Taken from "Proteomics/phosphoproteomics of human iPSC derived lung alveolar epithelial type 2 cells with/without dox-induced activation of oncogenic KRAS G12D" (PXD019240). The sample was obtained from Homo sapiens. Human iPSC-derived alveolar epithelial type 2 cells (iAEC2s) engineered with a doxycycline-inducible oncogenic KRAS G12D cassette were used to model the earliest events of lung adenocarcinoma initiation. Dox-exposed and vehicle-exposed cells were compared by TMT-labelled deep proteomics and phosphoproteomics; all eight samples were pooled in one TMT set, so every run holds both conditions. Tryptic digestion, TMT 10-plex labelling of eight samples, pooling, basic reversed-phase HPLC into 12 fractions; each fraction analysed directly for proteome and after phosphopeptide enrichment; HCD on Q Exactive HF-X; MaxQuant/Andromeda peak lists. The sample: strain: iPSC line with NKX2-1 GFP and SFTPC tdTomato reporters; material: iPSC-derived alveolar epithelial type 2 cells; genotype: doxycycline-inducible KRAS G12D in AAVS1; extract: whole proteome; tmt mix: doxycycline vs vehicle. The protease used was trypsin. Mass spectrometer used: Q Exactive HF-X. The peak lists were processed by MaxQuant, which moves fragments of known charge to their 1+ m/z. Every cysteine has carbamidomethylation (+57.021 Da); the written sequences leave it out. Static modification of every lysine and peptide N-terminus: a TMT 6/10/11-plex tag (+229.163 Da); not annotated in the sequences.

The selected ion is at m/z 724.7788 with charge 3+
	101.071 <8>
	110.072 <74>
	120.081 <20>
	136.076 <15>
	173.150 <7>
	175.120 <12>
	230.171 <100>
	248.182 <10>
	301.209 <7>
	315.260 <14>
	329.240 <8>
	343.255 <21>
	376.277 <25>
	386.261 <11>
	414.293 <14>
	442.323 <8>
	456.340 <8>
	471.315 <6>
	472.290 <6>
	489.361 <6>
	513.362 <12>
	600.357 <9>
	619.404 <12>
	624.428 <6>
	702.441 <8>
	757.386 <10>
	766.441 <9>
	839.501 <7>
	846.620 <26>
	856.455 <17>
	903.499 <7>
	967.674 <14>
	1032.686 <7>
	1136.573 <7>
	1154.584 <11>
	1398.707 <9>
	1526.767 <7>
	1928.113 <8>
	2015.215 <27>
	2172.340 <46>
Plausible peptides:
- LQELEGQIADLKK, 98%
PTMs: only the fixed ones | Precursor error: +0.5 ppm | Matched intensity: 41% | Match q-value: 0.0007 | Observed mass: 2171.315 Da | Order not shown by the fragments: L4-I8, A9-D10, L11-K12
Matched peaks: 376.28 y1, 846.62 y3, 1032.69 y5, 343.26 b1, 471.32 b2, 600.36 b3, 315.26 a1, 2172.34 precursor, 101.07 Q immonium, 230.17 intact tag